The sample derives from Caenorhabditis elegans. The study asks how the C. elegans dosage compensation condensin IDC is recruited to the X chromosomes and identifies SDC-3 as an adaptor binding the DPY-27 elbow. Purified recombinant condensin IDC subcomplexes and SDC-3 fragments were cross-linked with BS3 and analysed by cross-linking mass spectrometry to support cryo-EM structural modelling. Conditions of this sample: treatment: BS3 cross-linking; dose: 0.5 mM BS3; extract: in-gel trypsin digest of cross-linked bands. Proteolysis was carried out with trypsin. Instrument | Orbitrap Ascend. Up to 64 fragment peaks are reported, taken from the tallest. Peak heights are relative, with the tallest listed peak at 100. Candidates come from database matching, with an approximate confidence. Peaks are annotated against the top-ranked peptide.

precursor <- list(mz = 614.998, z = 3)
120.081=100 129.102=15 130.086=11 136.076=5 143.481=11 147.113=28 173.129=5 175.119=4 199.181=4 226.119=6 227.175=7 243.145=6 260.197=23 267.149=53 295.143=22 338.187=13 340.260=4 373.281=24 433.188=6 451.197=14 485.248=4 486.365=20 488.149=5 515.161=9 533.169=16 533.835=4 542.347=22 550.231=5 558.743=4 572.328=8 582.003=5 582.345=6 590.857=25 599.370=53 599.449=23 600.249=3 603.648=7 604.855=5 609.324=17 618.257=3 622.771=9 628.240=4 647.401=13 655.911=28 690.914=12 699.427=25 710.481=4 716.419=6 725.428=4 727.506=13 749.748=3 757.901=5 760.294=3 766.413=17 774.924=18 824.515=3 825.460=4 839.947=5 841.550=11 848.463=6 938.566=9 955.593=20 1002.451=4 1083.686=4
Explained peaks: [(147.113, "y1 +K"), (260.197, "y2 +I"), (373.281, "y3 +L"), (486.365, "y4 +L"), (599.449, "y5 +L"), (727.506, "y6 +Q"), (841.550, "y7 +N"), (955.593, "y8 +N"), (1083.686, "y9 +K"), (542.347, "y9++"), (599.370, "y10++ +N"), (655.911, "y11++ +I"), (699.427, "y12++ +S"), (774.924, "y13++ +C[+47.9847]"), (848.463, "y14++ +F"), (295.143, "b2 +FF"), (533.169, "b4 +C[+47.9847]S"), (760.294, "b6 +IN"), (558.743, "b9++ +KNN"), (622.771, "b10++ +Q"), (129.102, "y1-H2O"), (130.086, "y1-NH3"), (710.481, "y6-NH3"), (824.515, "y7-NH3"), (938.566, "y8-NH3"), (533.835, "y9-NH3++"), (590.857, "y10-NH3++"), (647.401, "y11-NH3++"), (690.914, "y12-NH3++"), (766.413, "y13-NH3++"), (515.161, "b4-H2O"), (628.240, "b5-H2O"), (550.231, "b9-NH3++"), (267.149, "a2"), (609.324, "precursor-NH3+++"), (199.181, "int(LL-CO)"), (227.175, "int(LL)"), (243.145, "int(NK)"), (340.260, "int(LLL)"), (485.248, "int(KNNQ)"), (120.081, "immonium F")]
Candidate sequences:
1. FFC[+47.9847]SINKNNQLLLIK (0.90)
PTMs: trioxidation on C3
Elemental formula: C83H135N21O24S
Calculated monoisotopic mass: 1841.9710 Da
Share of listed intensity explained: 84%
Bond coverage: 14 of 14
Organism: Caenorhabditis elegans
Measured neutral mass: 1841.972 Da
Residues whose order the peaks leave open: none